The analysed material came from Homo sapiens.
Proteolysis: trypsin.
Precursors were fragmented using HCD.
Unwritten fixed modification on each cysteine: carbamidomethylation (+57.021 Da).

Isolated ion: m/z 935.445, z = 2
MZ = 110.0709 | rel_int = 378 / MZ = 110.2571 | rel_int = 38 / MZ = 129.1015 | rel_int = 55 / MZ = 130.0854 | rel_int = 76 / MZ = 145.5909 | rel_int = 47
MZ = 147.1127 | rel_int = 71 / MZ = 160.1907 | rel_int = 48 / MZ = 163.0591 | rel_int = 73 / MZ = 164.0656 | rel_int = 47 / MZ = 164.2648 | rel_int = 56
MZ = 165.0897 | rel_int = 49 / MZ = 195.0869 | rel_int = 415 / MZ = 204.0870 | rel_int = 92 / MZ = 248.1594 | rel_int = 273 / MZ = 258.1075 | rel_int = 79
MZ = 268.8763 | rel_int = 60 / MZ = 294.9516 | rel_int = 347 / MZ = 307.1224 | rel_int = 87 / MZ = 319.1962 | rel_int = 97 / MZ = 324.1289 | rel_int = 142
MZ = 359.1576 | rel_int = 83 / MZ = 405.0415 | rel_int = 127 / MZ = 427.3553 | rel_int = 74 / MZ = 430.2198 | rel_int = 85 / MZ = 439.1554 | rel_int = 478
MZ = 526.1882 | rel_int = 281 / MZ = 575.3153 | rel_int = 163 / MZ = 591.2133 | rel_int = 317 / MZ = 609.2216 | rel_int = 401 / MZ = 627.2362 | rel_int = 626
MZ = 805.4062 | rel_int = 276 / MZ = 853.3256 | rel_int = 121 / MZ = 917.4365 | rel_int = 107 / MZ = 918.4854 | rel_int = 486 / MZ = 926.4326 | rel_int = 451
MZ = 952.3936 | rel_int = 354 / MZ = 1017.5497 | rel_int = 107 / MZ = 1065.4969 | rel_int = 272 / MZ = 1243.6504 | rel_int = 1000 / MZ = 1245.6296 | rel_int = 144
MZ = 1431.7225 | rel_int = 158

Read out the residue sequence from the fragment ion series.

The uncharged mass of the precursor at m/z 935.445 (2+) is 1868.875 Da.

With water plus a proton (19.018) as the starting point, the y ladder from the C-terminus reads:
y1 147.1127: +128.0949 = K
y2 248.1594: +101.0467 = T
y3 319.1962: +71.0368 = A
y5 575.3153: +256.1191 = possibly Q + Q
y7 805.4062: +230.0909 = a gap that could be E + T, or M + V
y8 918.4854: +113.0792 = L/I
y9 1017.5497: +99.0643 = V
y11 1243.6504: +226.1007 = a gap that could be E + P
y13 1431.7225: +188.0721 = a gap that could be G + M, or S + T
MH+ minus the last y ion: 438.16 = an open gap

b fragments, read from the N-terminus, starting with one proton (1.007):
b2 195.0869: +194.0796 = a gap that could be G + H
b3 324.1289: +129.0420 = E
b4 439.1554: +115.0265 = D
b5 526.1882: +87.0328 = S
b6 627.2362: +101.0480 = T
b8 853.3256: +226.0894 = a gap that could be E + P
b9 952.3936: +99.0680 = V
b10 1065.4969: +113.1033 = L/I

These singly charged ions give only part of the sequence: <194.0796>EDST<226.0894>VL<230.0909><256.1191>ATK. Leu and Ile weigh the same, so both are written L.

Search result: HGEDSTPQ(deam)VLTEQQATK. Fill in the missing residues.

194.0796: HG, 194.080 by calculation
226.0894: PQ(deam), 226.095 by calculation
230.0909: TE, 230.090 by calculation
256.1191: QQ, 256.117 by calculation
Peptide mass: 1868.875 Da (calculated).

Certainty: 0.99
Fragment annotation: 110.07 immonium H | 129.10 y1-H2O | 130.09 y1-NH3 | 147.11 y1 | 195.09 b2 | 248.16 y2 | 258.11 int. EQ | 319.20 y3 | 324.13 b3 | 359.16 int. TEQ | 439.16 b4 | 526.19 b5 | 575.32 y5 | 609.22 b6-H2O | 627.24 b6 | 805.41 y7 | 853.33 b8 | 918.49 y8 | 926.43 parent-H2O(2+) | 952.39 b9 | 1017.55 y9 | 1065.50 b10 | 1243.65 y11 | 1431.72 y13